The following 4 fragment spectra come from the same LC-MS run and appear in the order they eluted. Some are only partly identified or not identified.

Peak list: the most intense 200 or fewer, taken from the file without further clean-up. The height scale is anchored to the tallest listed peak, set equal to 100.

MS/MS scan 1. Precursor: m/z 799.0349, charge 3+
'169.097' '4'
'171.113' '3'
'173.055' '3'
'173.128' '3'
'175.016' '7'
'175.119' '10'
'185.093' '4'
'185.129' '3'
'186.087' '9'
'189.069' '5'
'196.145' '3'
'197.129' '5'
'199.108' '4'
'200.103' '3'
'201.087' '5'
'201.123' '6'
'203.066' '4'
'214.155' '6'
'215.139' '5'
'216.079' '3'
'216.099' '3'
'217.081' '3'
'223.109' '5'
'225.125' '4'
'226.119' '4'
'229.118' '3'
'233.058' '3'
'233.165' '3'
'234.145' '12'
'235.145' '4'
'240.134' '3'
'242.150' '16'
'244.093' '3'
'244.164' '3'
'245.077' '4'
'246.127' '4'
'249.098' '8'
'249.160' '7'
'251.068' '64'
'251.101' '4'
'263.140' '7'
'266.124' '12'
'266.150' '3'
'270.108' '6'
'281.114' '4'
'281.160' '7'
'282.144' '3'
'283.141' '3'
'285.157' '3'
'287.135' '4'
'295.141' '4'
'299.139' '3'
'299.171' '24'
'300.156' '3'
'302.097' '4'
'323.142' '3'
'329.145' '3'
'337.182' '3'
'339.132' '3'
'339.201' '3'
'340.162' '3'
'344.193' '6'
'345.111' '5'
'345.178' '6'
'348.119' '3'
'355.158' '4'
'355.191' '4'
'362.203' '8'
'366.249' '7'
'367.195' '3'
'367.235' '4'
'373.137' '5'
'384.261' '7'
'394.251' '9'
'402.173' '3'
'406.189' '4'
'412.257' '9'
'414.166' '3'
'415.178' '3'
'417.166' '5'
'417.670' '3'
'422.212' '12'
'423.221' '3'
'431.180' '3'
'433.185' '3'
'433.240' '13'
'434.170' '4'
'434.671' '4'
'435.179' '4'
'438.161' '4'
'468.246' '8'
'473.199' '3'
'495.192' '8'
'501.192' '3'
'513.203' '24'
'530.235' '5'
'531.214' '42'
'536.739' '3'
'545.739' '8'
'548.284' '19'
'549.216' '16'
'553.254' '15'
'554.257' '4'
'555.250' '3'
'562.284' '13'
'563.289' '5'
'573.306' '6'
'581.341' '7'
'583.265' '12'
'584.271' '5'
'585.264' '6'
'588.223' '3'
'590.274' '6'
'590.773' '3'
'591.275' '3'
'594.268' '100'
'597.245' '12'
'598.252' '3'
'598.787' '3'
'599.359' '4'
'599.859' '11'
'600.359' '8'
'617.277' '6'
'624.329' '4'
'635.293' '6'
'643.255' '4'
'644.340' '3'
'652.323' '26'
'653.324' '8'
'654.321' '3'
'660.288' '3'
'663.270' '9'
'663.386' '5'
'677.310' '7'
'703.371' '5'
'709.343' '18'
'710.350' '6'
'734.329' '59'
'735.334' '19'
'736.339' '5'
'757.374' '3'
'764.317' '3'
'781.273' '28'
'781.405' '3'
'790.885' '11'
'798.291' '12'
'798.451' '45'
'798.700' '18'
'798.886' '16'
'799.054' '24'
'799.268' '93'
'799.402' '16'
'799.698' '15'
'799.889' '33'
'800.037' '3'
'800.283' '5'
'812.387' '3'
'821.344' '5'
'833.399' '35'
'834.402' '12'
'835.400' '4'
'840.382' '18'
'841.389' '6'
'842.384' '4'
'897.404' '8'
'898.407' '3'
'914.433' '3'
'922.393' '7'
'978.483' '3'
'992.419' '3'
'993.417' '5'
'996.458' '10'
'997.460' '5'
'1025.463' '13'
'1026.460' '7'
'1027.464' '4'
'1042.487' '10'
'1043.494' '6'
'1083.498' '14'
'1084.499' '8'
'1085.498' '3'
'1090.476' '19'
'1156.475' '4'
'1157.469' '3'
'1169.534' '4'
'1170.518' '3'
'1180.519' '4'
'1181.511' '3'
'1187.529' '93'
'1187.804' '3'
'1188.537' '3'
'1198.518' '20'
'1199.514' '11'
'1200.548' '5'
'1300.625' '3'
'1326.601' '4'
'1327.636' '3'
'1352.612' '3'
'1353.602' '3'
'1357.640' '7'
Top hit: no confident match

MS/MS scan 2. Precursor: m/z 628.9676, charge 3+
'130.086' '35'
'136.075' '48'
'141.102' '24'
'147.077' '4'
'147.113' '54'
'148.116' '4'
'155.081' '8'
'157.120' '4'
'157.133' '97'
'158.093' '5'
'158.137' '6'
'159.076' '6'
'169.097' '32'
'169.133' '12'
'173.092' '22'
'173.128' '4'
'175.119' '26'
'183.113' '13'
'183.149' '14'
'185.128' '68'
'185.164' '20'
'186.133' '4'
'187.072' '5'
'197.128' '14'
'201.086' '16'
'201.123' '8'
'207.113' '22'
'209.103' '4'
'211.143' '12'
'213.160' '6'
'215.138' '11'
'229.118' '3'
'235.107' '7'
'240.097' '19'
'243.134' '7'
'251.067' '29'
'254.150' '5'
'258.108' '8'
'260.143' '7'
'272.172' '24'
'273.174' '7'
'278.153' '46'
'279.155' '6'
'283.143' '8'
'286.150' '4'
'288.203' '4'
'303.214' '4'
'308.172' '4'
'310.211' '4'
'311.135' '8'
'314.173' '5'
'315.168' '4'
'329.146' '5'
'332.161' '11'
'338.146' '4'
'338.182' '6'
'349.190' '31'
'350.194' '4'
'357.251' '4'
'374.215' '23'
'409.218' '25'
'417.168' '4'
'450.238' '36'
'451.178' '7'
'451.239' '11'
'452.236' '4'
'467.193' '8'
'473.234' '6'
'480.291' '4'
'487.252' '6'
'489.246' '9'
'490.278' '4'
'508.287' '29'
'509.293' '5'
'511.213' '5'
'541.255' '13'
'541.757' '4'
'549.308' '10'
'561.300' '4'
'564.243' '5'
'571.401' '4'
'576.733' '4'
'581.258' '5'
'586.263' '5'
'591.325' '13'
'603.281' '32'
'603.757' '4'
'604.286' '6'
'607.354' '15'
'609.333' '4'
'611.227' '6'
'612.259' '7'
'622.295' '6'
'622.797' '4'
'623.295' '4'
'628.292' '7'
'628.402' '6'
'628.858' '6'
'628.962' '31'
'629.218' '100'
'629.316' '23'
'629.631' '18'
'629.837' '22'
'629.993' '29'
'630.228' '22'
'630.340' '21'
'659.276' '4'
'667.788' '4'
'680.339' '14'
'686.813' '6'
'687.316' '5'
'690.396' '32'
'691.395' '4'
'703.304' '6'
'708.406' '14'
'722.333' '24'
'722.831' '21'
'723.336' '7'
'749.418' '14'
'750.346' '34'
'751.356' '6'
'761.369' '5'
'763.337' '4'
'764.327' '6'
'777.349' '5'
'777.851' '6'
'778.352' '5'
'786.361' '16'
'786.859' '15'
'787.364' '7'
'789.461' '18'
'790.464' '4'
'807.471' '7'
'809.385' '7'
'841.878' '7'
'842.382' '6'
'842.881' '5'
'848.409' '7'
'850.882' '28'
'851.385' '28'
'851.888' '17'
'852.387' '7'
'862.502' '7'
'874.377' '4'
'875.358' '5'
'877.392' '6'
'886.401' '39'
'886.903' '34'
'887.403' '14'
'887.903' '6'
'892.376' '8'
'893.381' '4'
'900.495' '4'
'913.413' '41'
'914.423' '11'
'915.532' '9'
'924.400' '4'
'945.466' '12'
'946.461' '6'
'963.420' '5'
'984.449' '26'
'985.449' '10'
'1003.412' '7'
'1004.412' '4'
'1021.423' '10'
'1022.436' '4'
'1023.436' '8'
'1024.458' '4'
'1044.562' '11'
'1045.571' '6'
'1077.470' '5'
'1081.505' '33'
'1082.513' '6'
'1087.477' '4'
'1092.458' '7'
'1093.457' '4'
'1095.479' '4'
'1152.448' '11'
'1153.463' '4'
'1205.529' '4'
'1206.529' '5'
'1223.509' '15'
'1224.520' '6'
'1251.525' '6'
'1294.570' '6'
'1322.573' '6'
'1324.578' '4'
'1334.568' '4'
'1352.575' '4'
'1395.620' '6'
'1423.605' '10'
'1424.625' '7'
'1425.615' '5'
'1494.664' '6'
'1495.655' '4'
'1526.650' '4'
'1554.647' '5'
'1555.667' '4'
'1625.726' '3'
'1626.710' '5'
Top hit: none found

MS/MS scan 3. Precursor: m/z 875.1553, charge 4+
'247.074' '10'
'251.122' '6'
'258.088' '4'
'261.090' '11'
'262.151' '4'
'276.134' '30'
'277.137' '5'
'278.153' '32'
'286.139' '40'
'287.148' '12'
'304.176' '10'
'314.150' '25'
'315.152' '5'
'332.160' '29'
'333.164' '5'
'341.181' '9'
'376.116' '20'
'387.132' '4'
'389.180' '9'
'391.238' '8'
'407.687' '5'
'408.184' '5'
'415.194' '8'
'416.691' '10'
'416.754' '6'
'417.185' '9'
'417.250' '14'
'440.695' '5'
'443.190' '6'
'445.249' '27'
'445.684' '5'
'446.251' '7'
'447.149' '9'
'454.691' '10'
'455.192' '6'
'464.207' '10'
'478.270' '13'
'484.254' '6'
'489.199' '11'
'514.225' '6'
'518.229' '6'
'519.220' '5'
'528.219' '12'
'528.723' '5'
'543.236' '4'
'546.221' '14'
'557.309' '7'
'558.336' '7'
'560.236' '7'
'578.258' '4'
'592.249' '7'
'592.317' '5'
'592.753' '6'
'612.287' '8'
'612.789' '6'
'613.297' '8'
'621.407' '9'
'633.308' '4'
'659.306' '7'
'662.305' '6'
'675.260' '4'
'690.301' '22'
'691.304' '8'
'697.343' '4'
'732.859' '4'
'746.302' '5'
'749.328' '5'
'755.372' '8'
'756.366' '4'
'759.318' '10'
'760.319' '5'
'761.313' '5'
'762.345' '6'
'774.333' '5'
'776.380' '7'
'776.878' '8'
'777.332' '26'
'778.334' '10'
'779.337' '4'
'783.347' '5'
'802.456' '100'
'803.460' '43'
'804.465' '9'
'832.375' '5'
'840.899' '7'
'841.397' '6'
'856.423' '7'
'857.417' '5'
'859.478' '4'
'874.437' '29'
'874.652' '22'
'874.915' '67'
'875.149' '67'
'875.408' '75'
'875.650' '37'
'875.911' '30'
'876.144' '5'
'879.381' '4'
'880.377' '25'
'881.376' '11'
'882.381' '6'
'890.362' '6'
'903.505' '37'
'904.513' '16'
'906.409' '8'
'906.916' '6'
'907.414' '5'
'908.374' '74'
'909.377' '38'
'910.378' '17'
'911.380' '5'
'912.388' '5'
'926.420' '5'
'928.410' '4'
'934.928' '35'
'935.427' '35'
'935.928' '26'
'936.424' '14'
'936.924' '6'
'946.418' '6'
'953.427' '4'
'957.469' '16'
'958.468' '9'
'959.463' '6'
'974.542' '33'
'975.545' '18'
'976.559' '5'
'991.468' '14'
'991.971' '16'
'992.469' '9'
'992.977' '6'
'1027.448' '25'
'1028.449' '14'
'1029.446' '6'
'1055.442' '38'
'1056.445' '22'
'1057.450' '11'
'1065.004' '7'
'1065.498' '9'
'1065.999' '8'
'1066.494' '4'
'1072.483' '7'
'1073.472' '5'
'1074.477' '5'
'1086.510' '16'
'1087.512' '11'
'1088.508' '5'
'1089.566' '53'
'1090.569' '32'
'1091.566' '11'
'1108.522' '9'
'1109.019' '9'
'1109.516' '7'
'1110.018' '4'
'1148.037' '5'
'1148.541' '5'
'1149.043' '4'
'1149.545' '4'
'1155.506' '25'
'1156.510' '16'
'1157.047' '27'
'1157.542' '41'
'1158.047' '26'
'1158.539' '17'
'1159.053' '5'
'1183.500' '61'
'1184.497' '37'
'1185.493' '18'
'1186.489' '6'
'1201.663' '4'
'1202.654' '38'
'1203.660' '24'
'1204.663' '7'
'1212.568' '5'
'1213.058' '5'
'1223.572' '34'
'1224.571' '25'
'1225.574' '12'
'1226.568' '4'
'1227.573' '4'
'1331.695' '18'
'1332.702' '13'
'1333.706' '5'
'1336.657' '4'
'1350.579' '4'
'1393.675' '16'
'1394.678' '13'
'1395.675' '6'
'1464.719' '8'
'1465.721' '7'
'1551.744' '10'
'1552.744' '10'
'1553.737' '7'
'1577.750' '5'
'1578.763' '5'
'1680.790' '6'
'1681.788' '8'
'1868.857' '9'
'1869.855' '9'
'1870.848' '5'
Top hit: FRC[Carbamidomethyl]PEAM[Oxidation]FQPSFLGMESAGIHETTYNSIMK picked at isotope +2 [0.50]; alternatively FRC[Carbamidomethyl]P[Oxidation]EAMFQPSFLGMESAGIHETTYNSIMK picked at isotope +2 [0.45]
Assignments for the leading candidate: 278.153: y2, 391.238: y3, 478.270: y4, 592.317: y5, 755.372: y6, 856.423: y7, 957.469: y8, 1086.510: y9, 1223.572: y10, 612.287: y10++, 1336.657: y11, 1393.675: y12, 697.343: y12++, 1464.719: y13, 732.859: y13++, 1551.744: y14, 776.380: y14++, 1680.790: y15, 840.899: y15++, 906.409: y16++, 1868.857: y17, 934.928: y17++, 991.468: y18++, 1065.004: y19++, 1108.522: y20++, 1157.047: y21++, 304.176: b2, 464.207: b3, 690.301: b5, 908.374: b7, 454.691: b7++, 1055.442: b8, 1183.500: b9, 592.249: b9++, 926.420: y17-NH3++, 1148.037: y21-H2O++, 1212.568: y22-NH3++, 287.148: b2-NH3, 890.362: b7-H2O, 445.684: b7-H2O++, 519.220: b8-H2O++, 662.305: a5, 880.377: a7, 1027.448: a8, 1155.506: a9, 874.652: precursor++++, 258.088: internal-C[Carbamidomethyl]P, 261.090: internal-ME, 276.134: internal-FQ, 314.150: internal-PSF-H2O, 332.160: internal-PSF, 387.132: internal-C[Carbamidomethyl]PE, 543.236: internal-RC[Carbamidomethyl]PE, 633.308: internal-PSFLGM, 277.137: internal-FQ isotope, 315.152: internal-PSF-H2O isotope, 333.164: internal-PSF isotope, 455.192: b7++ isotope, 592.753: b9++ isotope, 612.789: y10++ isotope, 691.304: b5 isotope, 776.878: y14++ isotope, 841.397: y15++ isotope, 881.376: a7 isotope, 882.381: a7 2nd isotope, 906.916: y16++ isotope, 907.414: y16++ 2nd isotope, 909.377: b7 isotope, 910.378: b7 2nd isotope, 911.380: b7 3rd isotope, 935.427: y17++ isotope, 935.928: y17++ 2nd isotope, 936.424: y17++ 3rd isotope, 958.468: y8 isotope, 991.971: y18++ isotope, 992.469: y18++ 2nd isotope, 992.977: y18++ 3rd isotope, 1028.449: a8 isotope, 1029.446: a8 2nd isotope, 1056.445: b8 isotope, 1057.450: b8 2nd isotope, 1065.498: y19++ isotope, 1065.999: y19++ 2nd isotope, 1066.494: y19++ 3rd isotope, 1087.512: y9 isotope, 1088.508: y9 2nd isotope, 1109.019: y20++ isotope, 1109.516: y20++ 2nd isotope, 1110.018: y20++ 3rd isotope, 1148.541: y21-H2O++ isotope, 1149.043: y21-H2O++ 2nd isotope, 1149.545: y21-H2O++ 3rd isotope, 1156.510: a9 isotope, 1157.542: y21++ isotope, 1158.047: y21++ 2nd isotope, 1158.539: y21++ 3rd isotope, 1184.497: b9 isotope, 1185.493: b9 2nd isotope, 1186.489: b9 3rd isotope, 1224.571: y10 isotope, 1225.574: y10 2nd isotope, 1226.568: y10 3rd isotope, 1394.678: y12 isotope, 1395.675: y12 2nd isotope, 1465.721: y13 isotope, 1552.744: y14 isotope, 1553.737: y14 2nd isotope, 1681.788: y15 isotope, 1869.855: y17 isotope, 1870.848: y17 2nd isotope

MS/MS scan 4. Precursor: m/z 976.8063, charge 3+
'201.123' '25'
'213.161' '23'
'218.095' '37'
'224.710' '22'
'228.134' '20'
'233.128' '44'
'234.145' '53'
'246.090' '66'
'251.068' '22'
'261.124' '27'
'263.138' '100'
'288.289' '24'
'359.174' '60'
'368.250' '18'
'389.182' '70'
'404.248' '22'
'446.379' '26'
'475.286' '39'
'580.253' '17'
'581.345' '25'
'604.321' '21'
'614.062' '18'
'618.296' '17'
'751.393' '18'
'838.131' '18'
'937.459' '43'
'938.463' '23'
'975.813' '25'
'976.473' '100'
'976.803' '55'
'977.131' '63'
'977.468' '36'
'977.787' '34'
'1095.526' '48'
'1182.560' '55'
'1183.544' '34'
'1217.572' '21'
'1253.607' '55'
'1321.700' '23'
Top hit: NMITGTSQADC[Carbamidomethyl]AVLIVASGTGEFEAGISK picked at isotope +1 [0.55]; alternatively NMITGTSQ[Deamidated]ADC[Carbamidomethyl]AVLIVASGTGEFEAGISK [0.35]
Assignments for the leading candidate: 234.145: y2, 404.248: y4, 475.286: y5, 604.321: y6, 751.393: y7, 937.459: y9, 1095.526: y11, 1182.560: y12, 1253.607: y13, 938.463: y28+++, 246.090: b2, 359.174: b3, 618.296: b6, 218.095: a2, 976.473: precursor+++, 201.123: internal-IS, 213.161: internal-VL, 976.803: precursor+++ isotope, 977.131: precursor+++ 2nd isotope, 977.468: precursor+++ 3rd isotope

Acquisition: Conditions of this sample: organism: Heteractis magnifica; material: tentacle tissue. Proteins were subjected to digestion with trypsin. Instrument = Q Exactive; fragmentation = HCD.